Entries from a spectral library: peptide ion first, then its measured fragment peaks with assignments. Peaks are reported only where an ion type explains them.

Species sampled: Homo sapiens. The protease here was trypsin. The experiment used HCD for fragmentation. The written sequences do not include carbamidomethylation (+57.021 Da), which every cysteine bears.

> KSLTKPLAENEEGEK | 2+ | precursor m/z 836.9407
129.1021 [332] y1-H2O
130.0862 [42] y1-NH3
147.1127 [63] y1
173.1290 [23] internal SL-CO
185.1281 [52] internal LA
198.1241 [19] b2-H2O
201.1229 [36] internal SL
212.1398 [24] internal TK-H2O
216.1338 [42] b2
230.1496 [132] internal TK
258.1453 [20] y2-H2O
276.1560 [19] y2
282.1824 [22] internal PLA
302.1708 [53] internal SLT
311.2062 [35] b3-H2O
329.2179 [77] b3
333.1763 [159] y3
402.2694 [34] a4
411.2246 [29] internal PLAE
412.2545 [161] b4-H2O
430.2653 [113] b4
444.2094 [27] y4-H2O
462.2185 [87] y4
525.2659 [25] internal PLAEN
540.3498 [47] b5-H2O
558.3602 [257] b5
591.2609 [44] y5
622.3098 [30] y11^2
654.3069 [54] internal PLAENE
705.3026 [91] y6
763.8853 [23] b14^2
772.8917 [47] y14^2
827.9304 [37] precursor-H2O^2
828.4341 [41] precursor-NH3^2
834.3469 [44] y7
839.5287 [25] b8
905.3825 [79] y8
968.5696 [20] b9
1018.4692 [36] y9
1097.5100 [75] y10-H2O
1115.5190 [1000] y10
1243.6136 [110] y11
1344.6616 [105] y12
1527.7554 [27] y14-NH3
1544.7843 [32] y14
Chance of being right: 0.99

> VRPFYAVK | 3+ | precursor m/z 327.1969
112.0875 [16] immonium R-NH3
120.0815 [92] immonium F
129.1029 [236] y1-H2O
130.0869 [312] y1-NH3
136.0763 [1000] immonium Y
143.1185 [158] internal AV-CO
147.1134 [569] y1
159.1134 [18] y3^2
171.1134 [47] internal AV
207.1139 [51] internal YA-CO
217.1344 [133] internal PF-CO
228.1714 [46] y2-H2O
235.1086 [124] internal YA
239.1510 [533] b2-NH3
240.6452 [25] y4^2
245.1293 [50] internal PF
246.1821 [248] y2
256.1779 [203] b2
283.1465 [15] internal FY-CO
311.1393 [20] internal FY
317.2195 [465] y3
332.1857 [14] b5^2
334.1768 [14] internal YAV
335.2203 [23] b3-H2O
353.2296 [43] b3
362.7065 [40] y6^2
382.1763 [27] internal FYA
401.2300 [23] internal RPF
408.1922 [27] internal PFY
440.7566 [123] y7^2
472.3049 [440] a4
479.2308 [25] internal PFYA
480.2844 [210] y4
500.2998 [831] b4
564.2941 [27] internal RPFY
627.3517 [63] y5
663.3636 [100] b5
706.4068 [64] a6
734.4002 [74] b6
Chance of being right: 0.99